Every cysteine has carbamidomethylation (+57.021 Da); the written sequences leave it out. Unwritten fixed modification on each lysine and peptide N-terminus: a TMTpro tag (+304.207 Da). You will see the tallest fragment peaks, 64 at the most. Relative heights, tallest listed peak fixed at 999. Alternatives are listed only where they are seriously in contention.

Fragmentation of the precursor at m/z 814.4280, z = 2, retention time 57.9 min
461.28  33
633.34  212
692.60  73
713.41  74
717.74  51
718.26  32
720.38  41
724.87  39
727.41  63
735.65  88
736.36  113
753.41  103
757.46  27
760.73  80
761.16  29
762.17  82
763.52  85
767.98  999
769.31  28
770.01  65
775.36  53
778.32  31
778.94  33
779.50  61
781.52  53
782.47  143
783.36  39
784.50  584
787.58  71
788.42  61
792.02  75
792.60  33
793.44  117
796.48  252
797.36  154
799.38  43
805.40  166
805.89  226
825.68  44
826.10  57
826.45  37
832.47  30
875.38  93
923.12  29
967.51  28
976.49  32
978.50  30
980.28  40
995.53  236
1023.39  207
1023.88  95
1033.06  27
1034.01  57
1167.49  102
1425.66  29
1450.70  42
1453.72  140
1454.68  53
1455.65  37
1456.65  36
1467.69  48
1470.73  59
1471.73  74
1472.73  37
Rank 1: RYELEWSGQR
Estimated confidence: 0.99
PTMs: only the fixed ones
Chemical formula: C66[13C]7H111N19[15N]2O21
Theoretical neutral mass: 1626.8439 Da
Precursor error: -1.5 ppm
Matched intensity: 22%
Cleavages seen: 5 of 9
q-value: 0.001
Protein match: Uncharacterized protein (KY5_6033, A0A291QH70)
Protein positions: 39-48
Ion assignments:
461.28  33 = b1
633.34  212 = y5
692.60  73 = none
713.41  74 = none
717.74  51 = none
718.26  32 = none
720.38  41 = none
724.87  39 = none
727.41  63 = none
735.65  88 = none
736.36  113 = b3-NH3
753.41  103 = b3
757.46  27 = none
760.73  80 = none
761.16  29 = none
762.17  82 = y6
763.52  85 = none
767.98  999 = none
769.31  28 = none
770.01  65 = none
775.36  53 = none
778.32  31 = none
778.94  33 = none
779.50  61 = none
781.52  53 = none
782.47  143 = none
783.36  39 = none
784.50  584 = none
787.58  71 = none
788.42  61 = none
792.02  75 = none
792.60  33 = none
793.44  117 = none
796.48  252 = none
797.36  154 = none
799.38  43 = none
805.40  166 = precursor-H2O²⁺
805.89  226 = none
825.68  44 = none
826.10  57 = none
826.45  37 = none
832.47  30 = none
875.38  93 = y7
923.12  29 = none
967.51  28 = a5
976.49  32 = none
978.50  30 = b5-NH3
980.28  40 = none
995.53  236 = b5
1023.39  207 = none
1023.88  95 = none
1033.06  27 = none
1034.01  57 = none
1167.49  102 = y9
1425.66  29 = none
1450.70  42 = none
1453.72  140 = b9
1454.68  53 = b9 iso1
1455.65  37 = none
1456.65  36 = none
1467.69  48 = none
1470.73  59 = none
1471.73  74 = none
1472.73  37 = none

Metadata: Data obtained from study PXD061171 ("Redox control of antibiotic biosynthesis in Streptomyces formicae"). Species of origin: Streptomyces formicae. The sample: material: whole-cell biomass; medium: SFM agar; time: 5 days growth. Proteins were subjected to digestion with trypsin. Which instrument and fragmentation? Orbitrap Eclipse and CID. Fragments were measured at unit resolution, so match them within 0.5 m/z.